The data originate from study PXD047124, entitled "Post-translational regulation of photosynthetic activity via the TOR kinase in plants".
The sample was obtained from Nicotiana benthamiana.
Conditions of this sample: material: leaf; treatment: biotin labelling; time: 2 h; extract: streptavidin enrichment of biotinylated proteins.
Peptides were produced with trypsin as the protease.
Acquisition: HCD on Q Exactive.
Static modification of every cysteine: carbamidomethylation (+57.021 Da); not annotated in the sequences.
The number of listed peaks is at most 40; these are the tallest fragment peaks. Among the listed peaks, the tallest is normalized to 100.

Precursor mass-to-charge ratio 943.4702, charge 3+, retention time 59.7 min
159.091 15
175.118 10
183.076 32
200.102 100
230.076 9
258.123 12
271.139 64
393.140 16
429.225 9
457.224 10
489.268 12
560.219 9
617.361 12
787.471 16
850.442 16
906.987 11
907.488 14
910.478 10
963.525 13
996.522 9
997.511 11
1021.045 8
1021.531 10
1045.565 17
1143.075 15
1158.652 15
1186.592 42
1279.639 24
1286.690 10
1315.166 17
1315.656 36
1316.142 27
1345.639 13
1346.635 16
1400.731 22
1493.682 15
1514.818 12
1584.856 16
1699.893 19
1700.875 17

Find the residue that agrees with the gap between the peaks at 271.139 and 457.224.
The match is tryptophan (W): gap 186.085, residue mass 186.079.

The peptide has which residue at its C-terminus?
K, that is, lysine.

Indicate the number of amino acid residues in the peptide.
Peptide length = 25 residues.

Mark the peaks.
489.268 [y4], 617.361 [y5 +K], 787.471 [y7 +GL], 1045.565 [y9 +EE], 1158.652 [y10 +L], 1286.690 [y11 +Q], 1400.731 [y12 +N], 1584.856 [y14 +AL], 1699.893 [y15 +D], 850.442 [y15^2], 906.987 [y16^2 +L], 963.525 [y17^2 +L], 1021.045 [y18^2 +D], 1143.075 [y20^2 +DE], 1186.592 [y21^2 +S], 1279.639 [y22^2 +W], 1315.166 [y23^2 +A], 200.102 [b2 +AQ], 271.139 [b3 +A], 457.224 [b4 +W], 183.076 [b2-17], 429.225 [a4], 230.076 [int. DN], 258.123 [int. AW], 159.091 [imm W], 907.488 [y16^2 M+1]

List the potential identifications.
AQAWSDEDLLDALNQLEEGLKDNIK
Conf.: 99%
Other candidates: none in contention

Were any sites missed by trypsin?
1, located after K21.

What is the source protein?
V-type proton ATPase subunit H (LOC104239628, A0A1U7XNY3, Nicotiana sylvestris), residues 306 to 330; number of other genes with the same peptide: 4.